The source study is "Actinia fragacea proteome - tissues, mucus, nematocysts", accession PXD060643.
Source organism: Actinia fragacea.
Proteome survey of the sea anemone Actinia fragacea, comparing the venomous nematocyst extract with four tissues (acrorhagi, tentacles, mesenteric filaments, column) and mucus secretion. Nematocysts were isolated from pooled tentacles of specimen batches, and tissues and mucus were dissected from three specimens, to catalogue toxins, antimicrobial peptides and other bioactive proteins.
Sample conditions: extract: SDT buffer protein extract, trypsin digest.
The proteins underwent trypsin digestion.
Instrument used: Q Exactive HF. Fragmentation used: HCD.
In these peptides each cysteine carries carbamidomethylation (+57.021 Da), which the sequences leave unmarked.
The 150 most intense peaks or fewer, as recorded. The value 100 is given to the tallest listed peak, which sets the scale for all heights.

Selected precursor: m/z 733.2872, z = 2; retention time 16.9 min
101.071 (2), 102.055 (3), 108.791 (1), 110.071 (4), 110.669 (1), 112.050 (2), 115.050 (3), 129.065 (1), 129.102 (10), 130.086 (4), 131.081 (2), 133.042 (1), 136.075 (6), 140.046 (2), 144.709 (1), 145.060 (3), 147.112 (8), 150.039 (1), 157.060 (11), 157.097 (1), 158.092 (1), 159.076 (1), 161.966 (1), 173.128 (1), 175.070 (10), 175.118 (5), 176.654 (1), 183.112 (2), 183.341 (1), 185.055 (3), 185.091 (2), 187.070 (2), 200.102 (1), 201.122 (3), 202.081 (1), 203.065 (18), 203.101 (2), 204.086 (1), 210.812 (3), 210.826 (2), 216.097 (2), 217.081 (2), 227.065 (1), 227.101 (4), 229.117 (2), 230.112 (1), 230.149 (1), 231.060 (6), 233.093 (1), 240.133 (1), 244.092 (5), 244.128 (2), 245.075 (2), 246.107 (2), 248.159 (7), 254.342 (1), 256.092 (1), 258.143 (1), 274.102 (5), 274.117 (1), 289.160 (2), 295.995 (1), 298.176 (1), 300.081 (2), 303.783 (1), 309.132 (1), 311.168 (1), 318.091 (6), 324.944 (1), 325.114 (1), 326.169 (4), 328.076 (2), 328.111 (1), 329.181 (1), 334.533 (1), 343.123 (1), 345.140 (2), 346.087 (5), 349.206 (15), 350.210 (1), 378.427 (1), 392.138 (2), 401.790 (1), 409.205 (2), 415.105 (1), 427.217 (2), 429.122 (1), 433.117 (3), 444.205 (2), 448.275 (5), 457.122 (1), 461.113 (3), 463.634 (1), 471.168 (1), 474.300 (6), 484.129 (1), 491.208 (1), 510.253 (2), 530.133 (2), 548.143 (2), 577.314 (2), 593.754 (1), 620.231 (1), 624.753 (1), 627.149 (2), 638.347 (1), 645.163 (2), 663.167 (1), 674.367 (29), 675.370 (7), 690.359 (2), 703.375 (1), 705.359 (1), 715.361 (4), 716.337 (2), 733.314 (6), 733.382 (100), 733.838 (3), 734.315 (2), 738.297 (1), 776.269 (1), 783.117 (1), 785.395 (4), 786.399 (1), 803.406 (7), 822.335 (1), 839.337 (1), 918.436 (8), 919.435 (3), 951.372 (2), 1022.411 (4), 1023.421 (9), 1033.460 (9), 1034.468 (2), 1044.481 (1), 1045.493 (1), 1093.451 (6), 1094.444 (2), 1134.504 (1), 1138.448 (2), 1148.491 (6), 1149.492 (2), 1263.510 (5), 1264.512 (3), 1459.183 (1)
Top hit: SDDDDDEPEVTTK
Reliability: 90%
Formula: C57H88N14O31 | Monoisotopic mass: 1464.5740 Da | Mass error: -9.6 ppm | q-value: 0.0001 | From protein: Major antigen-like (LOC116302485, A0A6P8ILG1) | Peptide ends: one end was not made by the enzyme
Identified fragments: y1 = 147.112; y2 = 248.159; y3 = 349.206; y4 = 448.275; y5 = 577.314; y6 = 674.367; y7 = 803.406; y8 = 918.436; y9 = 1033.460; y10 = 1148.491; y11 = 1263.510; b2 = 203.065; b3 = 318.091; b4 = 433.117; b5 = 548.143; b6 = 663.167; y1-H2O = 129.102; y1-NH3 = 130.086; y2-H2O = 230.149; y7-H2O = 785.395; b2-H2O = 185.055; b3-H2O = 300.081; b4-H2O = 415.105; b5-H2O = 530.133; b6-H2O = 645.163; a2 = 175.070; internal VT-CO = 173.128; internal VT-H2O = 183.112; internal TT-H2O = 185.091; internal VT = 201.122; internal TT = 203.101; internal DE-CO = 217.081; internal DE-H2O = 227.065; internal EP = 227.101; internal EV = 229.117; internal DD = 231.060; internal DE = 245.075; internal PEV = 326.169; internal DDD = 346.087; internal PEVT = 427.217; internal DDDD = 461.113; internal DEPE = 471.168; immonium E = 102.055; y3 iso1 = 350.210; y6 iso1 = 675.370; y7-H2O iso1 = 786.399; y8 iso1 = 919.435; y9 iso1 = 1034.468; y10 iso1 = 1149.492; y11 iso1 = 1264.512